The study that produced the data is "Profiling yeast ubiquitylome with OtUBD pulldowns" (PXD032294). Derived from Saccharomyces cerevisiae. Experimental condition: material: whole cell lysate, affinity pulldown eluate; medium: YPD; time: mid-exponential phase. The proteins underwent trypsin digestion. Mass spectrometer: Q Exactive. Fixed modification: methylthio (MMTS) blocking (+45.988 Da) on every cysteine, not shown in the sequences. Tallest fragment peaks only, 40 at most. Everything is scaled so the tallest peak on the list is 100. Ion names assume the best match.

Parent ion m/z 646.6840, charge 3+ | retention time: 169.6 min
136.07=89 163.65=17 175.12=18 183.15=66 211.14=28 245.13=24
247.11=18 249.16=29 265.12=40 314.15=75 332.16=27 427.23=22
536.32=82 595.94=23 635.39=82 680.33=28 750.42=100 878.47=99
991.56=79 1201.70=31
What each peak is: y1 (175.12), y4 (536.32), y5 (635.39), y6 (750.42), y7 (878.47), y8 (991.56), y10 (1201.70), a2 (265.12), int(IP-CO) (183.15), int(IP) (211.14), int(PF) (245.13), int(PFS-H2O) (314.15), int(PFS) (332.16), immonium Y (136.07)
Leading candidate: EYPFSIPILQDVTFLR (90%)
PTMs: none | Formula: C93H140N20O25 | Mass error: +0.2 ppm | Intensity explained: 86% | From protein: tRNA (32-2'-O)-methyltransferase regulator TRM732 (TRM732, Q03496) | Residues: 470-485 | Organism: Saccharomyces cerevisiae | Neutral mass: 1937.030 Da | Order not shown by the fragments: E1-I6, P7-I8, T13-L15